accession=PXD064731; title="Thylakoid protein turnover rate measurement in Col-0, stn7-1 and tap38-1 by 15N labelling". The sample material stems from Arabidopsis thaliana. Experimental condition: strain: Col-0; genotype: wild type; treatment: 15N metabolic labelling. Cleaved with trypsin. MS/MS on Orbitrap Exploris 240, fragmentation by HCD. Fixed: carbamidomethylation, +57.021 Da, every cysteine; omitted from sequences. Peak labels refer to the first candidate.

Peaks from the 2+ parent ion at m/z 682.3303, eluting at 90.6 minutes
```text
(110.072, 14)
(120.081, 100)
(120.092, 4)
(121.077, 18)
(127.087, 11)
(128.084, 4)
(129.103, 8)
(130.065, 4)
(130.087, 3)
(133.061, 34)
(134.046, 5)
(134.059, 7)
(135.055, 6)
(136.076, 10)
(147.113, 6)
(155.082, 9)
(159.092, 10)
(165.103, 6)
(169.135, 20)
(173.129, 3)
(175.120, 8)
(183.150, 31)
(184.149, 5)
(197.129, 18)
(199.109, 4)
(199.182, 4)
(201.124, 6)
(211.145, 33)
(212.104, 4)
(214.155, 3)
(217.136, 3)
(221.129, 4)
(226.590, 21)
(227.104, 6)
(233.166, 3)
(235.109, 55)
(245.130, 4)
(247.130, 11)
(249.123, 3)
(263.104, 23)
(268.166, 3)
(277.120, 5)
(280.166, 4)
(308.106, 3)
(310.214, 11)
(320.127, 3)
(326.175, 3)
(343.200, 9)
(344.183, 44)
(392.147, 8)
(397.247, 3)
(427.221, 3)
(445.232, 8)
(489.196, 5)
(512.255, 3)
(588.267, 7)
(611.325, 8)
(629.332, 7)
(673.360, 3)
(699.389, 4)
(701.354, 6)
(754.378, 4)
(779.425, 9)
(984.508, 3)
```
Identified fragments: imm. F 120.081; a2 235.109; y3 344.183; b2 263.104; int. PVL 310.214; y2 247.130; b3 392.147; y4 445.232; int. PVLSMT 629.332; b5 588.267; b6 701.354; b4 489.196; y1 134.046; y3-H2O 326.175; int. PVLS 397.247; int. SMT 320.127; a6 673.360; y4-H2O 427.221
Call: DFEPVLSMTPLN[+0.9840]
Confidence: 0.95
Next best: nothing close
Mods: deamidation on N12
Chemical formula: C61H94N12O21S
Calculated monoisotopic mass: 1362.6377 Da
Intensity explained: 44%
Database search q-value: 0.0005
From protein: Photosystem II CP43 reaction center protein (psbC, P56778)
Protein positions: 462-473
Neutral mass: 1362.646 Da
Order taken from the database: D1-F2, S7-M8